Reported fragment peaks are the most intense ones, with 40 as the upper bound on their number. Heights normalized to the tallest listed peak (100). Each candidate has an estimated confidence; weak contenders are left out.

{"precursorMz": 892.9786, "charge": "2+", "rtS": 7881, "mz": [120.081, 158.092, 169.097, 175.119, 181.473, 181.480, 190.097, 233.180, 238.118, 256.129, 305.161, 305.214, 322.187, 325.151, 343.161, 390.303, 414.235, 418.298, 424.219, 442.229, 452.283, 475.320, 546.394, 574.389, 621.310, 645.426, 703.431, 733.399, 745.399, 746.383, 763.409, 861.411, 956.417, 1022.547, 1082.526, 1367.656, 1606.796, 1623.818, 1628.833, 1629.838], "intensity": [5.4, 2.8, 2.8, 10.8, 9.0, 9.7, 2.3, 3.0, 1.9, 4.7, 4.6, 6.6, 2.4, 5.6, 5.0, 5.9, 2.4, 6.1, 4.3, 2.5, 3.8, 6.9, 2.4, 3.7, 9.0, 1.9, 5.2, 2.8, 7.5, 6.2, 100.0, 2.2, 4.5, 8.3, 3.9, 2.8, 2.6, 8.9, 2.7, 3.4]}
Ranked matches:
1. (+304.21)-LGVEFGDPASSVFR (near certain)
Molecular formula: C75[13C]7H126N18[15N]2O24
Theoretical neutral mass: 1783.9429 Da
Backbone bonds with an ion: 7 of 13
Protein: 2',5'-phosphodiesterase 12 (Pde12, Q3TIU4)
Organism: Mus musculus
Neutral mass: 1783.943 Da
Fragment annotation: 120.081 [F immonium]; 158.092 [y(1)-NH3]; 169.097 [internal PA]; 175.119 [y(1)]; 238.118 [internal PAS-H2O]; 256.129 [internal PAS]; 305.161 [y(2)-NH3]; 305.214 [intact tag]; 322.187 [y(2)]; 343.161 [internal PASS]; 390.303 [a(1)]; 418.298 [b(1)]; 442.229 [internal PASSV]; 475.320 [b(2)]; 546.394 [a(3)]; 574.389 [b(3)]; 703.431 [b(4)]; 745.399 [y(7)-H2O]; 746.383 [y(7)-NH3]; 763.409 [y(7)]; 861.411 [y(8)-NH3]; 1022.547 [b(7)]; 1082.526 [y(10)]; 1367.656 [y(13)]

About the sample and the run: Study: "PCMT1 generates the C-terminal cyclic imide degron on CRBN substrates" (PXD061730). Species listed for the study: Homo sapiens and Mus musculus. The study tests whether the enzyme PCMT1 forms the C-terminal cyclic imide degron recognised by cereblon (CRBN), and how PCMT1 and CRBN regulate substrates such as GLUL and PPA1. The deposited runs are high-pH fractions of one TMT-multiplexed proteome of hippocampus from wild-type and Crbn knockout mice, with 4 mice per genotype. Urea lysis, reduction and alkylation, methanol-chloroform precipitation, Lys-C/trypsin digestion, TMTpro 16-plex labelling, high-pH reverse-phase fractionation into 20 pooled fractions, LC-MS/MS on an Orbitrap Eclipse. Recorded for this sample: run type: fraction series; material: hippocampus; tmt channels: wild type and Crbn knockout mice (4 each); fraction: 14. The peptides come from proteins digested with trypsin. MS2 spectra: HCD, acquired on Orbitrap Eclipse.